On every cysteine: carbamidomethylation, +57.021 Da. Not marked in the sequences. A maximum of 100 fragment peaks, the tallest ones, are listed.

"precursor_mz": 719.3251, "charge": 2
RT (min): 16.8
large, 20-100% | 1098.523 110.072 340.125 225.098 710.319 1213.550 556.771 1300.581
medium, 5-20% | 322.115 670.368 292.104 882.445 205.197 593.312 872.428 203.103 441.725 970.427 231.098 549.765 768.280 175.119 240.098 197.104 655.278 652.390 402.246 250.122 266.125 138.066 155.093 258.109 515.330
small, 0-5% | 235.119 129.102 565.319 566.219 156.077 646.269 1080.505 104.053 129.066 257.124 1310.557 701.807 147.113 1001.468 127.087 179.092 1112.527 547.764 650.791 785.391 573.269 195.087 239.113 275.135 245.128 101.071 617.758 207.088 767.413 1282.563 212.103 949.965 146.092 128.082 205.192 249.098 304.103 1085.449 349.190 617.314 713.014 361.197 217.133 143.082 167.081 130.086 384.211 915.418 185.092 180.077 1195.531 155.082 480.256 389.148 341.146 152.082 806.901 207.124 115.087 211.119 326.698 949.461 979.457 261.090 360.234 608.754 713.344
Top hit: HSDPESDFYRGK, probability 0.99
Modified residues: none
Explained intensity: 63%
Bond coverage: 10 of 11
Protein: STAGA complex 65 subunit gamma (SUPT7L, O94864)
Organism: Homo sapiens
Ion assignments:
110.072: immonium H
129.102: y(1)-H2O
130.086: y(1)-NH3
147.113: y(1)
197.104: a(2)
207.088: b(2)-H2O
225.098: b(2)
322.115: b(3)-H2O
340.125: b(3)
360.234: y(3)
549.765: y(9)^2
566.219: b(5)
608.754: b(10)-H2O^2
617.758: b(10)^2
646.269: b(11)^2
650.791: y(11)^2
670.368: y(5)
710.319: p-H2O^2
768.280: b(7)
785.391: y(6)
872.428: y(7)
1001.468: y(8)
1080.505: y(9)-H2O
1098.523: y(9)
1195.531: y(10)-H2O
1213.550: y(10)
1282.563: y(11)-H2O
1300.581: y(11)

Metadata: Species sampled: Homo sapiens. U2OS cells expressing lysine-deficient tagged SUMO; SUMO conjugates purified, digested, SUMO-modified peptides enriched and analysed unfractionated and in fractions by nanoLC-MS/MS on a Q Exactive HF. Proteins were proteolysed with trypsin. Fragmentation mode: HCD.